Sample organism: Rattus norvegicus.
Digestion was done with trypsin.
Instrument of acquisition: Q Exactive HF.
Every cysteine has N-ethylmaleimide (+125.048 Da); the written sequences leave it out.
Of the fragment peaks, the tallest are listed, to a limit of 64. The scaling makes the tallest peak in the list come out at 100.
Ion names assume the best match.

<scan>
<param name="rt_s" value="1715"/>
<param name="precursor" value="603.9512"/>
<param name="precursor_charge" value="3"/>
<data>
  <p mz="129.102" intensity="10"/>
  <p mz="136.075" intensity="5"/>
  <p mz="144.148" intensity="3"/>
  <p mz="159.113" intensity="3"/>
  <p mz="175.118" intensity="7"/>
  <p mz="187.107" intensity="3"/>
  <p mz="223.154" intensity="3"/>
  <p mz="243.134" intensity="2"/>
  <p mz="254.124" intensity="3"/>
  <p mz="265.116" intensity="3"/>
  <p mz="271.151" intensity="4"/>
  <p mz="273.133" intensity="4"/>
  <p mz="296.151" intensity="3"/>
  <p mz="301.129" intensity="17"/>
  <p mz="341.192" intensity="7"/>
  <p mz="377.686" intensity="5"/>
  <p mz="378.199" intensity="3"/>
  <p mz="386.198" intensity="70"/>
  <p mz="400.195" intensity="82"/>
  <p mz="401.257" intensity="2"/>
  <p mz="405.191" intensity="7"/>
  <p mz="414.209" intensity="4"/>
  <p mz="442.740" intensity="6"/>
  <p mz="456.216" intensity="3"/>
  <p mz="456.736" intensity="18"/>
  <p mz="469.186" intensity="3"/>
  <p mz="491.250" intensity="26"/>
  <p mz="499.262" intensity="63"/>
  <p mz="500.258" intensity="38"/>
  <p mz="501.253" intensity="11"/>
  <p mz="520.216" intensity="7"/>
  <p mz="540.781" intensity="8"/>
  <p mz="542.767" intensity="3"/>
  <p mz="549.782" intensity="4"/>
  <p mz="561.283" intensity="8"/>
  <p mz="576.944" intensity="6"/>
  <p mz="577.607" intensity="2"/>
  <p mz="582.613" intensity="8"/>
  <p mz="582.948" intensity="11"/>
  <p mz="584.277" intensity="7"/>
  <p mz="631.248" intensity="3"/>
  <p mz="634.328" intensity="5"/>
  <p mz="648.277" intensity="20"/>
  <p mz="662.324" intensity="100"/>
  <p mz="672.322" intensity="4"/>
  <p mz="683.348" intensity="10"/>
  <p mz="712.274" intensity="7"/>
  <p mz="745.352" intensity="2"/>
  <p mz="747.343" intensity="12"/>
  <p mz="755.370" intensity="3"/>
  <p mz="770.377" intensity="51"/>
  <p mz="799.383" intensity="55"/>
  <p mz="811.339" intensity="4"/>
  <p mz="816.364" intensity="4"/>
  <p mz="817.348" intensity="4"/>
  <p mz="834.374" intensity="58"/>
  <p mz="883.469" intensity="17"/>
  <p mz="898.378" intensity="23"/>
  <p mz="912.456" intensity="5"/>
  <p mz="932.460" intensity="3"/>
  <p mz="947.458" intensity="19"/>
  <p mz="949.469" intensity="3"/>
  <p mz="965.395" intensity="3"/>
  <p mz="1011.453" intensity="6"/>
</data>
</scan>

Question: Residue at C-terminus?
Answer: Arginine (R)

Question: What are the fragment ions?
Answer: 175.118 y1 +R | 469.186 y3 +M[+15.9949]M[+15.9949] | 712.274 y5 +QD | 811.339 y6 +V | 898.378 y7 +S | 1011.453 y8 +I | 271.151 b2 +NR | 499.262 b4 +LD | 662.324 b5 +Y | 799.383 b6 +H | 400.195 b6++ | 912.456 b7 +I | 456.736 b7++ | 500.258 b8++ +S | 549.782 b9++ +V | 405.191 y3-CH4SO | 520.216 y4-CH4SO | 648.277 y5-CH4SO | 747.343 y6-CH4SO | 834.374 y7-CH4SO | 947.458 y8-CH4SO | 254.124 b2-NH3 | 491.250 b8-H2O++ | 540.781 b9-H2O++ | 634.328 a5 | 582.613 p-CH4SO+++ | 159.113 internal-SV-CO | 187.107 internal-SV | 273.133 internal-YH-CO | 301.129 internal-YH | 136.075 immonium Y | 582.948 p-CH4SO+++ isotope

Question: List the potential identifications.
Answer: NRLDYHISVQDM[+15.9949]M[+15.9949]R [secure]

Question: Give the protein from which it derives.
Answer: ATP synthase peripheral stalk subunit b, mitochondrial (Atp5pb, P19511), residues 195 to 208.

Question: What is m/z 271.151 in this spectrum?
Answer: The peak at m/z 271.151 is the ion b2, which here means the first 2 residues (NR), charge 1+.

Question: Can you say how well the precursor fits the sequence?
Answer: The computed m/z is 603.9505; the error is therefore +1.1 ppm.